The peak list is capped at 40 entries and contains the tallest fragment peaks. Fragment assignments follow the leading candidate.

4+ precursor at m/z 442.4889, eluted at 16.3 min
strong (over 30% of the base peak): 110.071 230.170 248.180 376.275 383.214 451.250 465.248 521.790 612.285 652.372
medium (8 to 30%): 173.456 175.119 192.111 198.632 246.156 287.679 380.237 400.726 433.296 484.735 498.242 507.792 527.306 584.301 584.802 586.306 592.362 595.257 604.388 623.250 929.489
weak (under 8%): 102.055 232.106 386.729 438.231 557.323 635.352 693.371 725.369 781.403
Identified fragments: 175.12 = y1 | 246.16 = y2 | 383.21 = y3 | 192.11 = y3²⁺ | 498.24 = y4 | 612.29 = y5 | 725.37 = y6 | 287.68 = b3²⁺ | 400.73 = b5²⁺ | 929.49 = b6 | 465.25 = b6²⁺ | 521.79 = b7²⁺ | 635.35 = b9²⁺ | 595.26 = y5-NH3 | 557.32 = b3-NH3 | 438.23 = precursor-NH3⁴⁺ | 102.06 = Imm-E | 110.07 = Imm-H | 230.17 = tag ion
Best match: [+229.1629]-RTSPEELLNDHAR (prob. 99%)
Mods: a TMT 6/10/11-plex tag on the N-terminus | Mass error: -0.5 ppm | Bonds covered: 9 of 12 | Neutral mass: 1765.926 Da

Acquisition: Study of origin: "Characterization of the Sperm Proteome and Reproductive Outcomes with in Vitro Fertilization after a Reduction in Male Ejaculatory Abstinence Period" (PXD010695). Organism: Homo sapiens. Conditions of this sample: material: sperm from semen; clinical group: normal. enzyme=trypsin. Instrument: Orbitrap Fusion (fragmentation by HCD).